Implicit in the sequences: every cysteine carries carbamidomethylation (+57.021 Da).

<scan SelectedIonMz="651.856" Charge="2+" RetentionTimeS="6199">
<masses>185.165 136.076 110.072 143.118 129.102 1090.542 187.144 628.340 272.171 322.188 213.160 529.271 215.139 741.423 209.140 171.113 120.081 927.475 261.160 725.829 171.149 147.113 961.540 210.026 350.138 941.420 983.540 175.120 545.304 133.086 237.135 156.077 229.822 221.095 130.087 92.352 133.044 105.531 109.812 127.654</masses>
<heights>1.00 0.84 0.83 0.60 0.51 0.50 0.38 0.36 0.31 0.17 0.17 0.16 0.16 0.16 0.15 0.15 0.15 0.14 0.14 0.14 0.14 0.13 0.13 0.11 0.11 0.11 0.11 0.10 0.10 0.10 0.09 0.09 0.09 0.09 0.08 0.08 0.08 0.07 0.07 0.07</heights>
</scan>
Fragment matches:
y1 175.120
y2 272.171
y4 529.271
y5 628.340
y6 741.423
y8 927.475
y9 1090.542
b2 213.160
a2 185.165
imm Y 136.076
Best match: IVYGEIVQEPR 99%
Theoretical neutral mass: 1301.6980 Da | Explained intensity: 42% | Bond coverage: 7 of 10 | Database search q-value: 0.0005 | Neutral mass: 1301.697 Da

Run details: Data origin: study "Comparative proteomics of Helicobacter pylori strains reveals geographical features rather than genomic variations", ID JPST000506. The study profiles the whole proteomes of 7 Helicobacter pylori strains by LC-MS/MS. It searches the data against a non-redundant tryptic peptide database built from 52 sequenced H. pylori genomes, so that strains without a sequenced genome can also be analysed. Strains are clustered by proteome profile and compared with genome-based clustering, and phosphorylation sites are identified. Conditions of this sample: organism: Helicobacter pylori. The protease used was trypsin.